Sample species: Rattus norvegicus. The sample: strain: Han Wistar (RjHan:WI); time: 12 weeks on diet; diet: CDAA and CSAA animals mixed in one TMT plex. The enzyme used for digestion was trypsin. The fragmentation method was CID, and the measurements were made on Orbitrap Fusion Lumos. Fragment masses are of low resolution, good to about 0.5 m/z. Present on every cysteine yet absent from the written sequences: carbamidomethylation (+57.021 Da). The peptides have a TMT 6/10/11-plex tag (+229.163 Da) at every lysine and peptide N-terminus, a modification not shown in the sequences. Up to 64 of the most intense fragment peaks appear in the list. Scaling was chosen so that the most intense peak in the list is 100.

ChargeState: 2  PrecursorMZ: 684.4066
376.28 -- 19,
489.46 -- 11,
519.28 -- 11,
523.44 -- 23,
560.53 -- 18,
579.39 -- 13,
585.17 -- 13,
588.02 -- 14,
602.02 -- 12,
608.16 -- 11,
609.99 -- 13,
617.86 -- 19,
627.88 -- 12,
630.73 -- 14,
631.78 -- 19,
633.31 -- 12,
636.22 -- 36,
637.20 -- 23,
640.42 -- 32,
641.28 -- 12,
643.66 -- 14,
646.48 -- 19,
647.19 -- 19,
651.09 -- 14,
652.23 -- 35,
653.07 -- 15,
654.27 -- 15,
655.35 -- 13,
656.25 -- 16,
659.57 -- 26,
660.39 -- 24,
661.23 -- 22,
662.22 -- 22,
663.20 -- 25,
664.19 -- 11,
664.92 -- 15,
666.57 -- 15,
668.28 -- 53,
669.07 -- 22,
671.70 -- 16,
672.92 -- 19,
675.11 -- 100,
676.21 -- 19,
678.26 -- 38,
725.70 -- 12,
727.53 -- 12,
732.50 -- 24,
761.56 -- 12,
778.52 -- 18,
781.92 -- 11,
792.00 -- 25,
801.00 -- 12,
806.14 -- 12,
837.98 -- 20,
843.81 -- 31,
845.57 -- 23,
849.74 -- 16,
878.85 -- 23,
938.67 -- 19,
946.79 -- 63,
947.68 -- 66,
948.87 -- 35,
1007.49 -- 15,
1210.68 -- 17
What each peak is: y1 +K (376.28), y2 +F (523.44), y5 +AAL (778.52), y6 +A (849.74), b3 +MGT (519.28), b6 +AAA (732.50), b7 +L (845.57), y5-NH3 (761.56), p-H2O++ (675.11)
Assignment: MGTAAALFK
Certainty: 0.99
Modified residues: only the fixed ones; Formula: C57[13C]8H108N12[15N]2O15S; Calculated mass: 1366.8048 Da; Precursor error: -4.5 ppm; Cleavage: one end was not made by the enzyme